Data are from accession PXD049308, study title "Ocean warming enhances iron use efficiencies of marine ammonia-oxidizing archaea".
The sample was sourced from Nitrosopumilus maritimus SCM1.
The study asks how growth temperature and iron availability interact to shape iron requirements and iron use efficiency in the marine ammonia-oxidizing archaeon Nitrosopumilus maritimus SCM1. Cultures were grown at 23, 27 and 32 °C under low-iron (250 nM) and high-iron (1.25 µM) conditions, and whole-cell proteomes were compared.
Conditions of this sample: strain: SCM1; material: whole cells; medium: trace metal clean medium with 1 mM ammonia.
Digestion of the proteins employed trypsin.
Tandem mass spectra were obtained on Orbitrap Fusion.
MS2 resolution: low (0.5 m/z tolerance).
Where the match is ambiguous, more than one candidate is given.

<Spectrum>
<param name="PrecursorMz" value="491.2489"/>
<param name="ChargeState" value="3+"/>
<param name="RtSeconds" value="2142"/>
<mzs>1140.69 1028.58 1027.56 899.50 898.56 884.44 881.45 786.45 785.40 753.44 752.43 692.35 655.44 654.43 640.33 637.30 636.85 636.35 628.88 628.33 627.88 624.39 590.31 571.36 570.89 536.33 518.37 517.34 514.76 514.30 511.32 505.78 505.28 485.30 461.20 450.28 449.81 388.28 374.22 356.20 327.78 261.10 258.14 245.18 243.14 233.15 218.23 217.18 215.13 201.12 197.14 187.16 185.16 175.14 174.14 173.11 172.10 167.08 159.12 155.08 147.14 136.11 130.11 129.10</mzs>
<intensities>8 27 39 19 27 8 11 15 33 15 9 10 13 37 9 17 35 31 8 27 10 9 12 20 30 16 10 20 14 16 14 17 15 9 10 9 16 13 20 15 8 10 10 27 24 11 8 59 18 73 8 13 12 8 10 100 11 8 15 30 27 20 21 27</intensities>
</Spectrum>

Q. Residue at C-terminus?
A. It is lysine (K).

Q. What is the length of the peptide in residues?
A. A total of 12 residues.

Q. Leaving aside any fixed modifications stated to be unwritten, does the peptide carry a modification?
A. No modifications to list.

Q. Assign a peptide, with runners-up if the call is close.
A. AEMLELMHELQK
Confidence in the match: confident

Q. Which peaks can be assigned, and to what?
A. 129.10 is y1-H2O; 147.14 is y1; 173.11 is a2; 201.12 is b2; 258.14 is y2-NH3; 327.78 is y5++; 388.28 is y3; 449.81 is y7++; 485.30 is parent-H2O+++; 514.30 is y8++; 517.34 is y4; 570.89 is y9++; 590.31 is b10-H2O++; 636.35 is y10++; 654.43 is y5; 655.44 is y5 isotope; 785.40 is y6; 786.45 is y6 isotope; 881.45 is y7-NH3; 898.56 is y7; 899.50 is y7 isotope; 1027.56 is y8; 1028.58 is y8 isotope; 1140.69 is y9

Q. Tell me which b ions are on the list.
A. b2.